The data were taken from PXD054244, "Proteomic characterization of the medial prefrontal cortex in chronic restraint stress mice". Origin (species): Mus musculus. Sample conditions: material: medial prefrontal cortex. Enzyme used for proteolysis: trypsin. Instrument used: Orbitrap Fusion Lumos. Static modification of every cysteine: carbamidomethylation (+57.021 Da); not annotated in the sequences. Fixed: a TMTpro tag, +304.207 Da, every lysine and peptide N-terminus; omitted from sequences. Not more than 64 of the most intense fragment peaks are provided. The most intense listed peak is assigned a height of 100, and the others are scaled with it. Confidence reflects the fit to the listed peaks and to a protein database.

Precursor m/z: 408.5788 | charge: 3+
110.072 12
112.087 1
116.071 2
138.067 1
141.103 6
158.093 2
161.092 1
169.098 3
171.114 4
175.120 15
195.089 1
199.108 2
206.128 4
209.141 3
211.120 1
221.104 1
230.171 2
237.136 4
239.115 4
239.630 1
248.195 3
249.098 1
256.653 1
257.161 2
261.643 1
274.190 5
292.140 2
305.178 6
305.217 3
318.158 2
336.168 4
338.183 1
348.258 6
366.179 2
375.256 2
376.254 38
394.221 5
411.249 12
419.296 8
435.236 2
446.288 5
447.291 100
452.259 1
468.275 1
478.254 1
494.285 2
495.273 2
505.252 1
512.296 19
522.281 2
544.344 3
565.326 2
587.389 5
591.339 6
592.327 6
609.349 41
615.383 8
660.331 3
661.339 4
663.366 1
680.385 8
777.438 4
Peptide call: AAPAPTHVR (confidence 99%)
Mods: only the fixed ones
Formula: C48[13C]7H91N15[15N]2O14
Monoisotopic mass: 1222.7107 Da
Share of listed intensity explained: 90%
Backbone bonds with an ion: 8 of 8
Protein's organism: Mus musculus
Measured neutral mass: 1222.715 Da
Order not fixed by the main ion series: none
Labelled peaks:
* 110.072 = imm. H
* 112.087 = imm. R-NH3
* 141.103 = internal AP-CO
* 158.093 = y(1)-NH3
* 169.098 = internal AP
* 171.114 = internal PT-CO
* 175.120 = y(1)
* 199.108 = internal PT
* 206.128 = y(3)^2
* 209.141 = internal HV-CO
* 211.120 = internal TH-CO
* 221.104 = internal TH-H2O
* 237.136 = internal HV
* 239.115 = internal TH
* 256.653 = y(4)^2
* 257.161 = y(2)-NH3
* 274.190 = y(2)
* 305.178 = y(5)^2
* 305.217 = cleaved tag
* 318.158 = internal PTH-H2O
* 336.168 = internal PTH
* 338.183 = internal THV
* 348.258 = a(1)
* 376.254 = b(1)
* 394.221 = y(3)-NH3
* 411.249 = y(3)
* 419.296 = a(2)
* 435.236 = internal PTHV
* 447.291 = b(2)
* 494.285 = y(4)-H2O
* 495.273 = y(4)-NH3
* 512.296 = y(4)
* 544.344 = b(3)
* 587.389 = a(4)
* 591.339 = y(5)-H2O
* 592.327 = y(5)-NH3
* 609.349 = y(5)
* 615.383 = b(4)
* 663.366 = y(6)-NH3
* 680.385 = y(6)
* 777.438 = y(7)